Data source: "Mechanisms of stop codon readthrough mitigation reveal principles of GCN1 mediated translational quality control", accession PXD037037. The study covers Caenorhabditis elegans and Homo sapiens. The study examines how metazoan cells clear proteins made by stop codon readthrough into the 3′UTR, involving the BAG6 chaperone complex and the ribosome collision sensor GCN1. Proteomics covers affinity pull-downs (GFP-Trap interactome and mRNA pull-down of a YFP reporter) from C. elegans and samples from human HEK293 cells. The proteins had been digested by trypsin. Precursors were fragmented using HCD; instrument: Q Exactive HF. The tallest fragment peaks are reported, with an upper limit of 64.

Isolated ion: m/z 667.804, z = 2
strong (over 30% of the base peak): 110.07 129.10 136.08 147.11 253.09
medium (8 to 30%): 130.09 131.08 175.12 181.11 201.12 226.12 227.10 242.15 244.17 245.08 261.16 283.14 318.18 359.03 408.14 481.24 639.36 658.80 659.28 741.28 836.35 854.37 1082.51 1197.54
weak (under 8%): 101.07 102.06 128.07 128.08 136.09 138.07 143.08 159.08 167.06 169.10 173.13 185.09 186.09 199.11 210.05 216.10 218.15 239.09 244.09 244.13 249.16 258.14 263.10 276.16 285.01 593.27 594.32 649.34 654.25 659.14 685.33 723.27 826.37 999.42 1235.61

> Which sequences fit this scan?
{"HN[Deamidated]GTGGESIYGNK": "very high, 99%"}

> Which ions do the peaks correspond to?
102.06 is imm E | 110.07 is imm H | 129.10 is y1-H2O | 130.09 is y1-NH3 | 131.08 is int(GT-CO) | 136.08 is imm Y | 147.11 is y1 | 159.08 is int(GT) | 173.13 is int(SI-CO) | 201.12 is int(SI) | 216.10 is int(GTG) | 244.09 is int(GGE) | 244.13 is y2-NH3 | 253.09 is b2 | 261.16 is y2 | 263.10 is b6++ | 318.18 is y3 | 481.24 is y4 | 594.32 is y5 | 654.25 is b7 | 658.80 is precursor-H2O++ | 659.28 is precursor-NH3++ | 723.27 is b8-H2O | 741.28 is b8 | 826.37 is a9 | 836.35 is b9-H2O | 854.37 is b9 | 999.42 is b10-H2O | 1082.51 is y11 | 1197.54 is y12

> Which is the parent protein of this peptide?
Peptidyl-prolyl cis-trans isomerase 1 (cyn-1, P52009, Caenorhabditis elegans), residues 95 to 107.

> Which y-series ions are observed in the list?
y1, y2, y3, y4, y5, y11 and y12.